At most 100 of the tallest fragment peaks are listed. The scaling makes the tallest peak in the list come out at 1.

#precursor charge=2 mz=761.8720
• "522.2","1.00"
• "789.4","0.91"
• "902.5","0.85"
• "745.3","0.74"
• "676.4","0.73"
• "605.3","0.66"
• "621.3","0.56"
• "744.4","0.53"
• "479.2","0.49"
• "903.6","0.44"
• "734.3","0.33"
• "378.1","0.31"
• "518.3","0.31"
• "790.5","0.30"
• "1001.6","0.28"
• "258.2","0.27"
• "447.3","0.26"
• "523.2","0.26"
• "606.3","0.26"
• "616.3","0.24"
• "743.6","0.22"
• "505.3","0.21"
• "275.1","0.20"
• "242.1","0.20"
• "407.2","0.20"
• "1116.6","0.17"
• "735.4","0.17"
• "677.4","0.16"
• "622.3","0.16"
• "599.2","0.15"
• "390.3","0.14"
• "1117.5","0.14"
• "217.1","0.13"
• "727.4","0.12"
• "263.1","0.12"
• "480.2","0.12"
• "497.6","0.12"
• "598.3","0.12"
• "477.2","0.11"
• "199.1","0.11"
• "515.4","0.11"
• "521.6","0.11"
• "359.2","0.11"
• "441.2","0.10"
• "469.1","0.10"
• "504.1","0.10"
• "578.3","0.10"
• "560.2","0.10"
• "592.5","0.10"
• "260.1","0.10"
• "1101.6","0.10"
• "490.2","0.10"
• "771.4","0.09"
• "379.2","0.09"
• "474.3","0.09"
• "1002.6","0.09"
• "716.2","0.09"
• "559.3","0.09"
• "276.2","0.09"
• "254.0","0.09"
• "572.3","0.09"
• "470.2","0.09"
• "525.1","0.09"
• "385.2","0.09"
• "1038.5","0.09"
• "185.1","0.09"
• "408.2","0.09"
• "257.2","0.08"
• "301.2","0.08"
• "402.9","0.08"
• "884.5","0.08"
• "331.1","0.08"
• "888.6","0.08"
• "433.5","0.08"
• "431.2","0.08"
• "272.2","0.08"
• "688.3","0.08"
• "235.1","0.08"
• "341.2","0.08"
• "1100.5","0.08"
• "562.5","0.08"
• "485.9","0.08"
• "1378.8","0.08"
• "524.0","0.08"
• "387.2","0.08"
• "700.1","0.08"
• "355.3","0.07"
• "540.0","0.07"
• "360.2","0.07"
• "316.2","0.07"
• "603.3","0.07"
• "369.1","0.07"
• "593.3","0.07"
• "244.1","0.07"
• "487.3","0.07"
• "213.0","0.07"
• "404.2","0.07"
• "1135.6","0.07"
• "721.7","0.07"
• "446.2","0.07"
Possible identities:
  (+43.01)-TDFDVILASAGDQK (confidence 85%)
Modified residues: carbamylation on the N-terminus
Theoretical neutral mass: 1521.7311 Da
Error: -1.1 ppm
Intensity explained: 54%
Backbone bonds with an ion: 12 of 13
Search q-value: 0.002
Neutral mass: 1521.729 Da
Peak annotations: 522.2 is b(4), 789.4 is y(8), 902.5 is y(9), 676.4 is y(7), 605.3 is y(6), 621.3 is b(5), 903.6 is y(9) 13C, 734.3 is b(6), 518.3 is y(5), 790.5 is y(8) 13C, 1001.6 is y(10), 258.2 is y(2)-NH3, 447.3 is y(4), 523.2 is b(4) 13C, 606.3 is y(6) 13C, 275.1 is y(2), 242.1 is b(2)-H2O, 407.2 is b(3), 1116.6 is y(11), 735.4 is b(6) 13C, 677.4 is y(7) 13C, 622.3 is b(5) 13C, 390.3 is y(3), 1117.5 is y(11) 13C, 504.1 is b(4)-H2O, 260.1 is b(2), 771.4 is y(8)-H2O, 1002.6 is y(10) 13C, 257.2 is y(2)-H2O, 884.5 is y(9)-H2O, 1378.8 is y(13), 603.3 is b(5)-H2O

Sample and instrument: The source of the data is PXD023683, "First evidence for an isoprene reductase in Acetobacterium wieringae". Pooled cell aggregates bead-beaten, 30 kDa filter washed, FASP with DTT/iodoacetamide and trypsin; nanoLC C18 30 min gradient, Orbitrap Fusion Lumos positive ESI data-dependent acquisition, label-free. Experimental condition: organism: enrichment culture (Acetobacterium wieringae and Comamonas sp.); material: cells; medium: H2/bicarbonate minimal medium; treatment: no isoprene; time: 10 days. Digest: trypsin. Acquired on Orbitrap Fusion Lumos with HCD. Low-resolution MS/MS; allow 0.5 m/z on fragment masses.